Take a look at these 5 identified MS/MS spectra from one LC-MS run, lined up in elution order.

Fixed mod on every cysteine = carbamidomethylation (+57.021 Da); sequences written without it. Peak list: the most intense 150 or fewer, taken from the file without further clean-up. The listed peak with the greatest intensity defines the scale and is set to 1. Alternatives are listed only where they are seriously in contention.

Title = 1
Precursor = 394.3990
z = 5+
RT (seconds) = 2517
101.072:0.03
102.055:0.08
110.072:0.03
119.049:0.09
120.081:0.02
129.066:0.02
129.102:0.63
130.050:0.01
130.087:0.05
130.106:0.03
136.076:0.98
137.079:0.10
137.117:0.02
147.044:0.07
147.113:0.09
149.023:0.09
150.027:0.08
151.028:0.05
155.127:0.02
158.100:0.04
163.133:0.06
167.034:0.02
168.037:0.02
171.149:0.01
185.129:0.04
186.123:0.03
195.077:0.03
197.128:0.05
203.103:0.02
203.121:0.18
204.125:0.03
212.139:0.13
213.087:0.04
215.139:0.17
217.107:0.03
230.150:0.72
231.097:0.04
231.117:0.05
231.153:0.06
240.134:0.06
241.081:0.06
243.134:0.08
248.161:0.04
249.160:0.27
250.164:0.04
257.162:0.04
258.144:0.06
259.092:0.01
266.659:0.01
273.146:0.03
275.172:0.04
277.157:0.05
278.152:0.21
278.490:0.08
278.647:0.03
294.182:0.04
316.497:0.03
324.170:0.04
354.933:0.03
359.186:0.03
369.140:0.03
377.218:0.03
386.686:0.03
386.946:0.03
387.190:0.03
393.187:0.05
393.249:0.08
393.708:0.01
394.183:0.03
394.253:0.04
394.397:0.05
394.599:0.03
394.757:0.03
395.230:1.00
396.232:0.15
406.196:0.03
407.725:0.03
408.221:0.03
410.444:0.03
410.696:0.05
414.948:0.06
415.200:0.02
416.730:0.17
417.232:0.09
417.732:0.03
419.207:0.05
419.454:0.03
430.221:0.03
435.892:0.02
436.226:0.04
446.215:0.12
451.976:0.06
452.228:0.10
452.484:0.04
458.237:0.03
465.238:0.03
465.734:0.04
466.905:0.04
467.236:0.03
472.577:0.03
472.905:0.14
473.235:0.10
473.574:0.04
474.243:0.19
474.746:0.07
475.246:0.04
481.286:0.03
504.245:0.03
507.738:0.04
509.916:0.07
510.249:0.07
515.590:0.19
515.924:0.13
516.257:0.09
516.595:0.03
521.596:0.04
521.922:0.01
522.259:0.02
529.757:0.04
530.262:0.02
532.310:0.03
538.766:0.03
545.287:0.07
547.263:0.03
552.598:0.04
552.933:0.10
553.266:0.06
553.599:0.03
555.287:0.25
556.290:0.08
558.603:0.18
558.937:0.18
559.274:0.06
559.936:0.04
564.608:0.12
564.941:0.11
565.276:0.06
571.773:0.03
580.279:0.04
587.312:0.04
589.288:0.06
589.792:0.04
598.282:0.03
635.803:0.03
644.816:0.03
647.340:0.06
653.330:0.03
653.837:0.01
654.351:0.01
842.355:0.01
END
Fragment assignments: y1 = 147.113; y2 = 275.172; y4 = 532.310; y4^2+ = 266.659; y5 = 647.340; y5^2+ = 324.170; y7^2+ = 416.730; y7^3+ = 278.152; y8^2+ = 474.243; y8^3+ = 316.497; y9^2+ = 538.766; y10^2+ = 589.288; y11^2+ = 653.330; y11^3+ = 435.892; y13^3+ = 521.596; y14^3+ = 564.608; b2 = 277.157; b3 = 406.196; b13^3+ = 522.259; y1-18 = 129.102; y1-17 = 130.087; y2-18 = 257.162; y2-17 = 258.144; y3-17 = 387.190; y7-18^2+ = 407.725; y7-17^2+ = 408.221; y8-18^2+ = 465.238; y8-17^2+ = 465.734; y9-18^2+ = 529.757; y10-18^2+ = 580.279; y11-17^2+ = 644.816; a2 = 249.160; parent^5+ = 394.397; imm Q = 101.072; imm E = 102.055; imm Y = 136.076; y1-18 13C = 130.106; imm Y 13C = 137.079; a2 13C = 250.164; parent^5+ 13C = 394.599; y7^2+ 13C = 417.232; y7^2+ 13C2 = 417.732; y11^3+ 13C = 436.226; y8^2+ 13C = 474.746; y8^2+ 13C2 = 475.246; y9-18^2+ 13C = 530.262; y14^3+ 13C = 564.941; y14^3+ 13C2 = 565.276; y10^2+ 13C = 589.792; y11^2+ 13C = 653.837
Peptide candidates:
  YLEEQKTEN[+0.9840]GKDKEQK (confidence 99%)
Calculated monoisotopic mass: 1966.9484 Da

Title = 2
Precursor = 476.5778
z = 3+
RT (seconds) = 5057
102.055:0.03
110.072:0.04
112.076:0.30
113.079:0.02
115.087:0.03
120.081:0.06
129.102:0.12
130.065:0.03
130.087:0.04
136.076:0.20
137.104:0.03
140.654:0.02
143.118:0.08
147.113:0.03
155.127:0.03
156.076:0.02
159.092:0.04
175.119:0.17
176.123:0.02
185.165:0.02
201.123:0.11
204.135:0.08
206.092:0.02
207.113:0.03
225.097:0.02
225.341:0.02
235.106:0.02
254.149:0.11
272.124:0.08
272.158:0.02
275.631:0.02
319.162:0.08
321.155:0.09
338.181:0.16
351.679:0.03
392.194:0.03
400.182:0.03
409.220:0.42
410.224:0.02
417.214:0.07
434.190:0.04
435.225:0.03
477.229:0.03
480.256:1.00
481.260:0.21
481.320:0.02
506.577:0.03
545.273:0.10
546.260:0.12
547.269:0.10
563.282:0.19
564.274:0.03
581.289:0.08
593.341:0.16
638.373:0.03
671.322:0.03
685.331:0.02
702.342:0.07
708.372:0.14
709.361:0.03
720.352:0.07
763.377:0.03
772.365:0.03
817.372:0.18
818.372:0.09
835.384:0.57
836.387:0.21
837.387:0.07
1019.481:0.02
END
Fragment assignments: y1 = 175.119; y2 = 338.181; y3 = 409.220; y4 = 480.256; y5 = 593.341; y6 = 708.372; b5 = 720.352; b6 = 835.384; y2-17 = 321.155; y3-17 = 392.194; b5-18 = 702.342; b5-18^2+ = 351.679; b6-18 = 817.372; a2 = 272.158; a3 = 435.225; int(AY-28) = 207.113; int(AY) = 235.106; imm E = 102.055; imm Y = 136.076; y1 13C = 176.123; y3 13C = 410.224; y4 13C = 481.260; b6-18 13C = 818.372; b6 13C = 836.387; b6 13C2 = 837.387
Peptide candidates:
  [+42.0106]-EKYEKDIAAYR (confidence 98%)
Calculated monoisotopic mass: 1426.7092 Da

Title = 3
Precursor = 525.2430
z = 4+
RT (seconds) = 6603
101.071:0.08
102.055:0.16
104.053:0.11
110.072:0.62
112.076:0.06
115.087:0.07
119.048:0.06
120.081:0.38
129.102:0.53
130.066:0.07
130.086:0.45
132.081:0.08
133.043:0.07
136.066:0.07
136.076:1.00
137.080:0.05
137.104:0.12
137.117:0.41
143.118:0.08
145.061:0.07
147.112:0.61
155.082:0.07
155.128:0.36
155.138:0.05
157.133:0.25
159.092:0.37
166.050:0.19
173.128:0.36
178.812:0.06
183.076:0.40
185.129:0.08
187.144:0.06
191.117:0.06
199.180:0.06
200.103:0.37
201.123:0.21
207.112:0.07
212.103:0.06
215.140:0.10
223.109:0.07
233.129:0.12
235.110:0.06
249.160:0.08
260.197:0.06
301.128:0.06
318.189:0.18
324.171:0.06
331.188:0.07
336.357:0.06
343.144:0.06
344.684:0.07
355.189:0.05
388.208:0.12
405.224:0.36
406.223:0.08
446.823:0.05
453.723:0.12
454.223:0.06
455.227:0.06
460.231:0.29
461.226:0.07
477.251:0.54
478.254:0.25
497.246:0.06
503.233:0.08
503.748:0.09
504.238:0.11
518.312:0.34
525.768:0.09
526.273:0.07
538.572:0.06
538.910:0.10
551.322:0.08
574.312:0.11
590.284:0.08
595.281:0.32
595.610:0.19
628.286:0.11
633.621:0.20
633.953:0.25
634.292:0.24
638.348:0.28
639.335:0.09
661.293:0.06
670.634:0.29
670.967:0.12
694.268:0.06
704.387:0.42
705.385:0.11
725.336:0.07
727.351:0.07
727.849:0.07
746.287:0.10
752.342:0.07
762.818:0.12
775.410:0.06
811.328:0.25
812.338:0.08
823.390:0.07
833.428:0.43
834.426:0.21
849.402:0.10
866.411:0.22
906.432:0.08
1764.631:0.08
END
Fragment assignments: y1 = 147.112; y2 = 260.197; y5 = 551.322; y6 = 638.348; y7 = 775.410; y7^2+ = 388.208; y9^2+ = 460.231; y10^2+ = 503.748; y13^2+ = 727.351; y14^3+ = 538.572; y16^3+ = 595.281; y17^3+ = 633.621; b2 = 200.103; y1-18 = 129.102; y1-17 = 130.086; b2-17 = 183.076; imm Q = 101.071; imm H = 110.072; imm F = 120.081; imm C(cam) = 133.043; imm Y = 136.076; imm Y 13C = 137.080; y14^3+ 13C = 538.910; y16^3+ 13C = 595.610; y17^3+ 13C = 633.953; y17^3+ 13C2 = 634.292; y13^2+ 13C = 727.849
Peptide candidates:
  AQN[+0.9840]GLCHYFSGSHSGFSIK (confidence 98%)
Calculated monoisotopic mass: 2096.9374 Da

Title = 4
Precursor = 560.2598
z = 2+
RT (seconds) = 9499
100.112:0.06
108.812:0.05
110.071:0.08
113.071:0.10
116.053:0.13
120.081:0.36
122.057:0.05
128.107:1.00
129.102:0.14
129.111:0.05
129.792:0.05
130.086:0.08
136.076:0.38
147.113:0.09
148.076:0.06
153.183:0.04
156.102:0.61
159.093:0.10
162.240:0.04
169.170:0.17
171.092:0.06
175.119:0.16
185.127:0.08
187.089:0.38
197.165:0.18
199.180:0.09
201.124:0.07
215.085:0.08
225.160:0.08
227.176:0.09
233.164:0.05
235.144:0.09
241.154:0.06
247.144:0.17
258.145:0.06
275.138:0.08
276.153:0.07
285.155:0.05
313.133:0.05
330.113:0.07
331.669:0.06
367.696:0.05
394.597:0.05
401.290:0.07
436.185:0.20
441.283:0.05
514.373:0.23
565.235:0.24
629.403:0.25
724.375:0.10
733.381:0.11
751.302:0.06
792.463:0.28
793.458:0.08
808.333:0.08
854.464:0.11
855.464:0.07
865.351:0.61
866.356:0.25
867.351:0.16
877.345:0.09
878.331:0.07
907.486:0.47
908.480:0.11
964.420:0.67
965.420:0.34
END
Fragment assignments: y1 = 147.113; y2 = 276.153; y3 = 436.185; y4 = 565.235; y5 = 751.302; y6 = 808.333; y7 = 865.351; y8 = 964.420; b1 = 156.102; y1-18 = 129.102; y1-17 = 130.086; y2-18 = 258.145; a1 = 128.107; a2 = 227.176; imm W = 159.093; a1 13C = 129.111; y7 13C = 866.356; y8 13C = 965.420
Peptide candidates:
  [+42.0106]-IVGGWECEK (confidence 99%)
Calculated monoisotopic mass: 1118.5066 Da

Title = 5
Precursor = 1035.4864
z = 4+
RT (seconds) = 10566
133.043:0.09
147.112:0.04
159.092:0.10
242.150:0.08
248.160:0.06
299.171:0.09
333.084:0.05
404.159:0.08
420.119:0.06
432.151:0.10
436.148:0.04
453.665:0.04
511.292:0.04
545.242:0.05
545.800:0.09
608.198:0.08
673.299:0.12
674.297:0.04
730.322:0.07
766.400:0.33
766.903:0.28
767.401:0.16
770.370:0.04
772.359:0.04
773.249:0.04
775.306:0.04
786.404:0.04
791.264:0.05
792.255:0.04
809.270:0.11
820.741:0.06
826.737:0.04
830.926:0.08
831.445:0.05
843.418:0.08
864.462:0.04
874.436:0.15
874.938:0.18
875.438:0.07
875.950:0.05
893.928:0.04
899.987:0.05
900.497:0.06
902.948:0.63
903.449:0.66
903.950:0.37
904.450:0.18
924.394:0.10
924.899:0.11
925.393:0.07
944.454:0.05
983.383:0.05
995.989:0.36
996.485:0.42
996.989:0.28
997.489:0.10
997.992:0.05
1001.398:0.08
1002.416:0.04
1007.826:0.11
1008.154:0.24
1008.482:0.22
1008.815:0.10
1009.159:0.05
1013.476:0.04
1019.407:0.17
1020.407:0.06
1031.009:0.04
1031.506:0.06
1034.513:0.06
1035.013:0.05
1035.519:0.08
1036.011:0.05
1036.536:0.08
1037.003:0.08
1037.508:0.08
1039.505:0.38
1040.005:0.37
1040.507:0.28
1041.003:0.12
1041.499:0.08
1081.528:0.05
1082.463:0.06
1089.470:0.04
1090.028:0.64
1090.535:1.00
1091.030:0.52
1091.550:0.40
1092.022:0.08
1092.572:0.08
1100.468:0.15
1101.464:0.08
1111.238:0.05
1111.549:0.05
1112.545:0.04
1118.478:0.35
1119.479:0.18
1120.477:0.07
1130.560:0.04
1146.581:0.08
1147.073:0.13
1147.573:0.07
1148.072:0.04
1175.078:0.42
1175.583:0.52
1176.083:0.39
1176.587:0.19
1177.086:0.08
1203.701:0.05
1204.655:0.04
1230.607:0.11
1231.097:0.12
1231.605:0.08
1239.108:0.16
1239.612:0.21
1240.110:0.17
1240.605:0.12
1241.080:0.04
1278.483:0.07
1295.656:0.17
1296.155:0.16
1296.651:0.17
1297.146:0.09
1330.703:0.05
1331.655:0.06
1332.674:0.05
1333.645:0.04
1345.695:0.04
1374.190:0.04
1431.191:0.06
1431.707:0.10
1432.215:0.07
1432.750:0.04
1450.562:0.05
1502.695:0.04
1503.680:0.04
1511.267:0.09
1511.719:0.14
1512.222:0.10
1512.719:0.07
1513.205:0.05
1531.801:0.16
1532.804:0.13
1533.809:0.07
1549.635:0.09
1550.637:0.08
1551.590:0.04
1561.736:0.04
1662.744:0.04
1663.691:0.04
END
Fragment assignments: y1 = 147.112; y2 = 248.160; y9^2+ = 545.800; y13 = 1531.801; y13^2+ = 766.400; y14^2+ = 830.926; y15^2+ = 874.436; y16^2+ = 902.948; y17^2+ = 995.989; y18^2+ = 1039.505; y19^2+ = 1090.028; y20^2+ = 1146.581; y21^2+ = 1175.078; y22^2+ = 1239.108; y23^2+ = 1295.656; y26^2+ = 1431.191; y27^3+ = 1007.826; b4 = 436.148; b6 = 608.198; b9 = 809.270; b11 = 1019.407; b12 = 1118.478; b15 = 1450.562; b16 = 1549.635; y16-18^2+ = 893.928; y18-17^2+ = 1031.009; y19-17^2+ = 1081.528; y22-17^2+ = 1230.607; y27-17^2+ = 1502.695; b9-18 = 791.264; b11-18 = 1001.398; b12-18 = 1100.468; int(LQ) = 242.150; int(LQG) = 299.171; int(CN[+0.9840]G) = 333.084; int(CSGD) = 420.119; int(VCN[+0.9840]G) = 432.151; imm C(cam) = 133.043; imm W = 159.092; y13^2+ 13C = 766.903; y13^2+ 13C2 = 767.401; y15^2+ 13C = 874.938; y15^2+ 13C2 = 875.438; y16^2+ 13C = 903.449; y16^2+ 13C2 = 903.950; y16^2+ 13C3 = 904.450; y17^2+ 13C = 996.485; y17^2+ 13C2 = 996.989; y17^2+ 13C3 = 997.489; y27^3+ 13C = 1008.154; y27^3+ 13C2 = 1008.482; y27^3+ 13C3 = 1008.815; b11 13C = 1020.407; y18-17^2+ 13C = 1031.506; y18^2+ 13C = 1040.005; y18^2+ 13C2 = 1040.507; y18^2+ 13C3 = 1041.003; y19^2+ 13C = 1090.535; y19^2+ 13C2 = 1091.030; b12-18 13C = 1101.464; b12 13C = 1119.479; b12 13C2 = 1120.477; y20^2+ 13C = 1147.073; y20^2+ 13C2 = 1147.573; y20^2+ 13C3 = 1148.072; y21^2+ 13C = 1175.583; y21^2+ 13C2 = 1176.083; y21^2+ 13C3 = 1176.587; y22^2+ 13C = 1239.612; y22^2+ 13C2 = 1240.110; y22^2+ 13C3 = 1240.605; y23^2+ 13C = 1296.155; y23^2+ 13C2 = 1296.651; y23^2+ 13C3 = 1297.146; y13 13C = 1532.804; y13 13C2 = 1533.809; b16 13C = 1550.637
Peptide candidates:
  STCSGDSGGPLVCN[+0.9840]GVLQGITSWGSEPCALPERPSLYTK (confidence 99%)
Calculated monoisotopic mass: 4137.9082 Da

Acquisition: The specimen is from Homo sapiens. Proteome characterization of gland-confined prostate tumors and adjacent non-malignant prostate tissue from formalin-fixed paraffin-embedded radical prostatectomy specimens. Each tissue extract was quantified against a super-SILAC spike-in standard and fractionated by strong anion exchange into six fractions. This part of the dataset holds six tissue samples. Experimental condition: material: FFPE prostate tissue; extract: whole cell protein extract; method: super-SILAC spike-in, SAX fractionation, Q Exactive. Proteins were subjected to digestion with trypsin. MS/MS fragmentation: HCD.